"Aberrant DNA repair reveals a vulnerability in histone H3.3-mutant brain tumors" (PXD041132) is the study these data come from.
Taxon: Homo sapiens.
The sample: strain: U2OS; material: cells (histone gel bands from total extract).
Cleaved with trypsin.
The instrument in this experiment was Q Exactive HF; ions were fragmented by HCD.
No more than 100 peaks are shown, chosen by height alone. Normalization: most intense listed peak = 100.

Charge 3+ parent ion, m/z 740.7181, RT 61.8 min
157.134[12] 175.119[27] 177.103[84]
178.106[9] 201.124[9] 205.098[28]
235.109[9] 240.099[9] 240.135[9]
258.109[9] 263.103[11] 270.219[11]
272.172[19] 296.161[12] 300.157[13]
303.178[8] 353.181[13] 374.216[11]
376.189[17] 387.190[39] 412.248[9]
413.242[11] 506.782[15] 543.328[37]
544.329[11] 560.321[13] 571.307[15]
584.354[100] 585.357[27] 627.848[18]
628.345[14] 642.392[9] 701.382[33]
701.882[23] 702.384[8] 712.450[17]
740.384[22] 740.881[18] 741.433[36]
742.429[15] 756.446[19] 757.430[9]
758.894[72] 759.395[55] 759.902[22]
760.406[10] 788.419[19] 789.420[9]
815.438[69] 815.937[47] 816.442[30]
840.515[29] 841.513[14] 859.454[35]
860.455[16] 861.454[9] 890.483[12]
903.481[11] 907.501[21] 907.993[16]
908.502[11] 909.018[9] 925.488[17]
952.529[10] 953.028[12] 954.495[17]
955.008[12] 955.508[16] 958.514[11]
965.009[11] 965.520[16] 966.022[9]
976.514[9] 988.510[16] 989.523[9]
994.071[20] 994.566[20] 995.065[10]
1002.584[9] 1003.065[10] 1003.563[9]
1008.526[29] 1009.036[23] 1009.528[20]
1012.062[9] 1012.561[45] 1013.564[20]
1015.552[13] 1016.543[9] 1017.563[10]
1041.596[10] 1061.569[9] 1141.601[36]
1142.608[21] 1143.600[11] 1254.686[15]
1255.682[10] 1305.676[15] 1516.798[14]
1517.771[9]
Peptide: GFSDK(prop)LDFLEGDQKPLAQR, probability 0.90
Modifications: propionylation on K5
Monoisotopic mass: 2219.1222 Da
Precursor mass error: +4.6 ppm
Explained intensity: 59%
Cleavages seen: 15 of 18
Protein's organism: Homo sapiens
Stretches of unproven order: G1-F2, G11-D12, P15-L16
Peak assignments: 175.119 -> y1 | 177.103 -> a2 | 178.106 -> a2 isotope | 205.098 -> b2 | 235.109 -> int(FS) | 263.103 -> int(DF) | 300.157 -> int(DK(prop)) | 303.178 -> y2 | 374.216 -> y3 | 376.189 -> int(LDF) | 387.190 -> int(SDK(prop)) | 412.248 -> y7-NH3++ | 413.242 -> int(DK(prop)L) | 506.782 -> y9++ | 571.307 -> y10++ | 584.354 -> y5 | 585.357 -> y5 isotope | 627.848 -> y11++ | 628.345 -> y11++ isotope | 701.382 -> y12++ | 701.882 -> y12++ isotope | 702.384 -> y12++ 2nd isotope | 712.450 -> y6 | 758.894 -> y13++ | 759.395 -> y13++ isotope | 759.902 -> y13++ 2nd isotope | 760.406 -> y13++ 3rd isotope | 815.438 -> y14++ | 815.937 -> y14++ isotope | 816.442 -> y14++ 2nd isotope | 840.515 -> y7 | 841.513 -> y7 isotope | 907.501 -> y15++ | 965.009 -> y16++ | 1008.526 -> y17++ | 1009.036 -> y17++ isotope | 1012.561 -> y9 | 1013.564 -> y9 isotope | 1141.601 -> y10 | 1142.608 -> y10 isotope | 1254.686 -> y11 | 1255.682 -> y11 isotope | 1516.798 -> y13